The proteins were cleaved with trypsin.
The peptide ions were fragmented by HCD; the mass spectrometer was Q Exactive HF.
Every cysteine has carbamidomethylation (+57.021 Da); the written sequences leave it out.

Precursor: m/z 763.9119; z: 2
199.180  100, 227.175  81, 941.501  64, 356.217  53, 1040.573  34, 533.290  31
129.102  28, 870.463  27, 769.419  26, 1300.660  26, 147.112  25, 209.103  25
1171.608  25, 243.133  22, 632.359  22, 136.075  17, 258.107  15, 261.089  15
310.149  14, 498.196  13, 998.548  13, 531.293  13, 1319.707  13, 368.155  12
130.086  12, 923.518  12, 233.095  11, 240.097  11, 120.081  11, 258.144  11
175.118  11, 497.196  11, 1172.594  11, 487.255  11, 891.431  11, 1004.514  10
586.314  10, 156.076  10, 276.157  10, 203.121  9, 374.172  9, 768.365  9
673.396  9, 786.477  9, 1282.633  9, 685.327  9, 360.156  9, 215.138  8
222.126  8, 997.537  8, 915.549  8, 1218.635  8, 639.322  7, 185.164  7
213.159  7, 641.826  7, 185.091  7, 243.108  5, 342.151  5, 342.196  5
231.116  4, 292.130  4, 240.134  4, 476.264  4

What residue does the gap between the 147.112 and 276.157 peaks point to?
Gap of 129.045 observed, consistent with residue mass 129.043 for glutamate (E).

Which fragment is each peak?
ion	m/z
y1	147.112
y2	276.157
y4	476.264
y5	533.290
y6	632.359
y7	769.419
y8	870.463
y9	941.501
y10	1040.573
y11	1171.608
y11²⁺	586.314
y12	1300.660
b2	227.175
b3	356.217
b4	487.255
y1-H2O	129.102
y1-NH3	130.086
y2-H2O	258.144
y12-H2O	1282.633
y12-H2O²⁺	641.826
a2	199.180
int(MV-CO)	203.121
int(LE-CO)	215.138
int(MV)	231.116
int(EM-CO)	233.095
int(LE)	243.133
int(EM)	261.089
int(ATH)	310.149
int(EMV)	360.156
int(LEM)	374.172

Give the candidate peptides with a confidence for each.
LLEMVATHVGSLEK
Confidence: firm